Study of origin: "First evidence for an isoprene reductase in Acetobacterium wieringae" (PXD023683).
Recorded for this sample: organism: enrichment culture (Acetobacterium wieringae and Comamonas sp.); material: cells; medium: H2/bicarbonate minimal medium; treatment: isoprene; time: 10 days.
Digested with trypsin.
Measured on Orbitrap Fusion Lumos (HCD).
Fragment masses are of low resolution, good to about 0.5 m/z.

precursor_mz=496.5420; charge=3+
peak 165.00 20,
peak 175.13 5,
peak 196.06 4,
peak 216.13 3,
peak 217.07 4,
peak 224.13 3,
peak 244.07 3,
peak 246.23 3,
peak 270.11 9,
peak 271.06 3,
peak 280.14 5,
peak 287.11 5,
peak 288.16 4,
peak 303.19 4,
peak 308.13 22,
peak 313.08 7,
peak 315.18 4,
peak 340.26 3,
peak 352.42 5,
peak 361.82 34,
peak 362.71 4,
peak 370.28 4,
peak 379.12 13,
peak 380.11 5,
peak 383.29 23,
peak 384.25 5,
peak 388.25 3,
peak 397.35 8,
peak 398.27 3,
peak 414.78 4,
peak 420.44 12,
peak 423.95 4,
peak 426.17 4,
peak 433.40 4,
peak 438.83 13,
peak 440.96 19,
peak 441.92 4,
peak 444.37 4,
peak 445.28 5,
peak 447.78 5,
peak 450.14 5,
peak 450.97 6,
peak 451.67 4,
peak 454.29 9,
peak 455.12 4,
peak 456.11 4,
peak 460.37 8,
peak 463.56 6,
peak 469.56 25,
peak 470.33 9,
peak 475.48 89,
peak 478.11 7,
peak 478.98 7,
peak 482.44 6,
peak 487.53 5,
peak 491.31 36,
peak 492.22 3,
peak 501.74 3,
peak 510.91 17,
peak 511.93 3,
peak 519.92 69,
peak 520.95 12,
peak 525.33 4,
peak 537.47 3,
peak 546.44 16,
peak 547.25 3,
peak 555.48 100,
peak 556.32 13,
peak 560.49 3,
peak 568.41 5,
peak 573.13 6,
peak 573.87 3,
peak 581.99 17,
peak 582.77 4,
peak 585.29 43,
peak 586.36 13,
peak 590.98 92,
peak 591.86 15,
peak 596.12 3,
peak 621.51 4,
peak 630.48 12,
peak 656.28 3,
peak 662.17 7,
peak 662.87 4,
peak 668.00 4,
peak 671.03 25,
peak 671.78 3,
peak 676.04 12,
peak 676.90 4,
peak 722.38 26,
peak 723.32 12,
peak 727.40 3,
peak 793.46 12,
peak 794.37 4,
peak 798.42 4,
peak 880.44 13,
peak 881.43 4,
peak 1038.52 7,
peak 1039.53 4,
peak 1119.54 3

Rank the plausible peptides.
M[Oxidation]C[Carbamidomethyl]AAGTSAHSDHAR
Certainty: 0.99

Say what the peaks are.
  175.13 y1+
  246.23 y2+
  280.14 a2+
  308.13 b2+
  361.82 y6++
  379.12 b3+
  383.29 y3+
  384.25 y3+ 13C
  397.35 y7++
  438.83 b13+++
  440.96 y8++
  450.14 b4+
  491.31 y9++
  510.91 y10-H2O++
  519.92 y10++
  546.44 y11-H2O++
  555.48 y11++
  581.99 y12-H2O++
  585.29 y5+
  586.36 y5+ 13C
  590.98 y12++
  671.03 y13++
  722.38 y6+
  723.32 y6+ 13C
  793.46 y7+
  794.37 y7+ 13C
  880.44 y8+
  881.43 y8+ 13C
  1038.52 y10+
  1039.53 y10+ 13C

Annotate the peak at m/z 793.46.
The signal at m/z 793.46 is annotated y7+: the last 7 residues (AHSDHAR), charge 1+.